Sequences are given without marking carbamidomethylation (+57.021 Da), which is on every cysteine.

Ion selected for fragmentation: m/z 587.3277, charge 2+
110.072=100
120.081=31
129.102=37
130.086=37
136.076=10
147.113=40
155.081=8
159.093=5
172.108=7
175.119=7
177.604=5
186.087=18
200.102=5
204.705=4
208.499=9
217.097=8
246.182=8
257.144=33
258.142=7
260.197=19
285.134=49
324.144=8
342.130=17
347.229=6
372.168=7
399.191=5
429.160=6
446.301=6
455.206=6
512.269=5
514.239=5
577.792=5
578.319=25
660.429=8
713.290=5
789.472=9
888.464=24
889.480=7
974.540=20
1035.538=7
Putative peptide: QAGQETLSVLK (0.99)
PTMs: none | Elemental formula: C50H88N14O18 | Monoisotopic mass: 1172.6401 Da | Mass error: +0.6 ppm | Explained intensity: 31% | Bond coverage: 6 of 10 | Source protein: Methyltransferase HEMK2 (HEMK2, Q9Y5N5) | Position in protein: 200-210 | Taxon: Homo sapiens | Order not fixed by the main ion series: Q1-A2, G3-Q4, T6-L7, S8-V9
Fragment assignments: y_1 at 147.113, y_2 at 260.197, y_4 at 446.301, y_6 at 660.429, y_7 at 789.472, b_2 at 200.102, y_1-H2O at 129.102, y_1-NH3 at 130.086, a_2 at 172.108, precursor-H2O^2+ at 578.319
Apparently also in the isolation window: HFSPEDLTVK, charge 2, m/z 586.80; its peaks: y_2 at 246.182, b_2 at 285.134, y_3 at 347.229, b_3 at 372.168, b_6 at 713.290, y_8 at 888.464, y_9 at 1035.538

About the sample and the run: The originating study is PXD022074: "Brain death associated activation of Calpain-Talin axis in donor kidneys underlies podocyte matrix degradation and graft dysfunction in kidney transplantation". Sampled organism(s): Homo sapiens. Proteins were proteolysed with trypsin. Measured on Q Exactive HF.